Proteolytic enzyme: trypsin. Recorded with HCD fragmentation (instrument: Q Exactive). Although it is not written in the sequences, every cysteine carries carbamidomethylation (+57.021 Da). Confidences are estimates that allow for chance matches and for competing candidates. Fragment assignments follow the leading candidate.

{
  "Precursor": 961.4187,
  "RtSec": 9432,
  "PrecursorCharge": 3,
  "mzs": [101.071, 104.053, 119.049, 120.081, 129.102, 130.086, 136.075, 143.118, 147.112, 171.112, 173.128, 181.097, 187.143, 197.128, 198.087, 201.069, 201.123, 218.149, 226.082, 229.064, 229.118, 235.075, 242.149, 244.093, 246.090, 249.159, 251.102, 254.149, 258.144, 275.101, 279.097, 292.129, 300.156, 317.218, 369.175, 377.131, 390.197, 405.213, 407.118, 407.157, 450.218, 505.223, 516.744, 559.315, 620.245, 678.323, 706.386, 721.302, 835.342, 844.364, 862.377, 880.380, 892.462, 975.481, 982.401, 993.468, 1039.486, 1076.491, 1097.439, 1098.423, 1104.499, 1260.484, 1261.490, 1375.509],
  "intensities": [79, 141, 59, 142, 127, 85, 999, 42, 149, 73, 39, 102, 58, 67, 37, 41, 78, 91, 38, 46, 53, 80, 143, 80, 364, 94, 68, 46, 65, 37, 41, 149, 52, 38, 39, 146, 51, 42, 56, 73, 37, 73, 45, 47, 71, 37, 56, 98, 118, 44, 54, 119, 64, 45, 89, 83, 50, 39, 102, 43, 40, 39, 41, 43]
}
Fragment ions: 101.071 [imm(Q)], 104.053 [imm(M)], 120.081 [imm(F)], 129.102 [y1-H2O], 130.086 [y1-NH3], 136.075 [imm(Y)], 143.118 [internal GL-CO], 147.112 [y1], 171.112 [internal GL], 229.064 [b2-NH3], 242.149 [internal LGA], 244.093 [internal QD], 246.090 [b2], 251.102 [internal DY-CO], 258.144 [y2-H2O], 279.097 [internal DY], 292.129 [internal YQ], 377.131 [b3], 390.197 [y3], 405.213 [internal LYQ], 407.157 [internal YQD], 505.223 [y4], 620.245 [y5], 721.302 [y6], 835.342 [y7], 844.364 [b8-H2O], 862.377 [b8], 982.401 [y8], 1097.439 [y9], 1260.484 [y10], 1261.490 [y10+i], 1375.509 [y11]
ID: MNMVDGLTLGALYQDYDFNTDDNEK
Est. probability: 0.99
Runners-up: none
Mods: none; Precursor error: -2.8 ppm; Explained intensity: 68%; Bonds covered: 13 of 24; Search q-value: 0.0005; Observed mass: 2881.234 Da